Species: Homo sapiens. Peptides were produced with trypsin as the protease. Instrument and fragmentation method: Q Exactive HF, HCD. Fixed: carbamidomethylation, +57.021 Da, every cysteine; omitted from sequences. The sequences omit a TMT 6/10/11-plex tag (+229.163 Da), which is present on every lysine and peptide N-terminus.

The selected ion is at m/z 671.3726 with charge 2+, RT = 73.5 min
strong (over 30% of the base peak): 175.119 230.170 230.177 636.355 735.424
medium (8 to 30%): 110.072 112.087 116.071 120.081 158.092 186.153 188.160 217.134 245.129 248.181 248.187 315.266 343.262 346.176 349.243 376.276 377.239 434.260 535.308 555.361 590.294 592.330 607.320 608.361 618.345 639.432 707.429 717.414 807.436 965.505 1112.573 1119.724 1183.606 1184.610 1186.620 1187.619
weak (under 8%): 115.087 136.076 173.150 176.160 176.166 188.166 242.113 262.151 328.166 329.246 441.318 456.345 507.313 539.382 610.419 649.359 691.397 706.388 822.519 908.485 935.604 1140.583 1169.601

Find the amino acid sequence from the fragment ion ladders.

Precursor: m/z 671.3726; charge: 2+; neutral mass: 1340.731 Da.

y series, read from the C-terminus, starting from water plus a proton (19.018):
y1 175.119: +156.101 = R
y2 262.151: +87.032 = S
y? 607.320: +345.169 = residues not identified by this step
y? 706.388: +99.068 = V
y? 807.436: +101.048 = T
y? 908.485: +101.049 = T
y? 965.505: +57.020 = G
End of the y ladder to MH+: 376.23 = F with the terminal +229.16

Here is the b series, read from the N-terminus and starting from a proton (1.007):
b1 377.239: +376.232 = F with the terminal +229.16
b2 434.260: +57.021 = G
b3 535.308: +101.048 = T
b4 636.355: +101.047 = T
b5 735.424: +99.069 = V

These steps get as far as FGTTV<gap 345.169>SR, leaving the gaps open.

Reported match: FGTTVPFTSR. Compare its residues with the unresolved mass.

PFT weighs 345.169, for the gap of 345.169.
Peptide mass: 1340.729 Da (calculated).

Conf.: 99%
Identified fragments:
175.119 y1
262.151 y2
607.320 y5
706.388 y6
807.436 y7
908.485 y8
965.505 y9
377.239 b1
434.260 b2
535.308 b3
636.355 b4
735.424 b5
158.092 y1-NH3
346.176 y3-NH3
590.294 y5-NH3
618.345 b4-H2O
717.414 b5-H2O
349.243 a1
507.313 a3
608.361 a4
707.429 a5
112.087 immonium R-NH3
120.081 immonium F
230.170 tag ion